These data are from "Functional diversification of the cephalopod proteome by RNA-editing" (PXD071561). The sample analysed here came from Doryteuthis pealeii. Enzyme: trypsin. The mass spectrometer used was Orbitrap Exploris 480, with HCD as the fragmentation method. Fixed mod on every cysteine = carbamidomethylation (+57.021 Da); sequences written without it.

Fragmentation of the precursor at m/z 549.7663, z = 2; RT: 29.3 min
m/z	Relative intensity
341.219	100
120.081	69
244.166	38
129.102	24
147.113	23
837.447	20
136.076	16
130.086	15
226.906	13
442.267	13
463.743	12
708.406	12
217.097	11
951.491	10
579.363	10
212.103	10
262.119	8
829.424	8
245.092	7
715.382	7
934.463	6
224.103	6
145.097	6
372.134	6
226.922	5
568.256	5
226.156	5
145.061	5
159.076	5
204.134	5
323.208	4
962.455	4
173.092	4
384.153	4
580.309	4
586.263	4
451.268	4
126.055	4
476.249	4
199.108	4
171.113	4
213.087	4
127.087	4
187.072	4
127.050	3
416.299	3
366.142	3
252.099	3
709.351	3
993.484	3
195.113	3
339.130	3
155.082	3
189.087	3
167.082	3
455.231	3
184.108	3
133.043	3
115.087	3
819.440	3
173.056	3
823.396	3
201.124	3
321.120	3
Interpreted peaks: y1-18 129.102, y1-17 130.086, Imm-C(cam) 133.043, a2 145.061, y1 147.113, b2 173.056, y2-18 226.156, y2 244.166, b3-18 252.099, y3-18 323.208, y3 341.219, b4-18 366.142, internal PNC 372.134, b4 384.153, y4 442.267, y8-17^2 455.231, y8^2 463.743, internal PNCLT 586.263, y6 715.382, y7 829.424
Hits:
1. DGPNCLTPPK, 99%
Mods: only the fixed ones; Molecular formula: C46H75N13O16S; Calculated monoisotopic mass: 1097.5175 Da; Precursor error: +0.5 ppm; Share of listed intensity explained: 48%; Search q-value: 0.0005; Measured neutral mass: 1097.518 Da; Residues the ladder does not order: D1-G2, C5-L6